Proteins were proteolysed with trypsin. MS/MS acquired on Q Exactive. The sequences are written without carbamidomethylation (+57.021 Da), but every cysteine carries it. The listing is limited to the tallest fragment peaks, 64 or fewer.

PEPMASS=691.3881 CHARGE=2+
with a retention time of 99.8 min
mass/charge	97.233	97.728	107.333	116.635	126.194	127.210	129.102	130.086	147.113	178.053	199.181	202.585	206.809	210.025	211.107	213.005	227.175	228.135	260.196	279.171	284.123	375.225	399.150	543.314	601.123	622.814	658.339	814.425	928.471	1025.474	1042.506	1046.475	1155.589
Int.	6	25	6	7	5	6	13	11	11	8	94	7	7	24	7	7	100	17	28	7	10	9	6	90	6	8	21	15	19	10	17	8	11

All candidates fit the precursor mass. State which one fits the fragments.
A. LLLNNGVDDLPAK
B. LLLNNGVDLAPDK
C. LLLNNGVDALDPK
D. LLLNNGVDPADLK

The answer is D. Per candidate, the matched b and y ions number 8 for A, 8 for B, 8 for C and 10 for D.

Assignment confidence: almost certain
Peak annotations:
129.102,y1-H2O
130.086,y1-NH3
147.113,y1
199.181,a2
227.175,b2
228.135,int(LN)
260.196,y2
284.123,int(DPA)
375.225,y3
399.150,int(DPAD)
543.314,y5
658.339,y6
814.425,y8
928.471,y9
1025.474,y10-NH3
1042.506,y10
1155.589,y11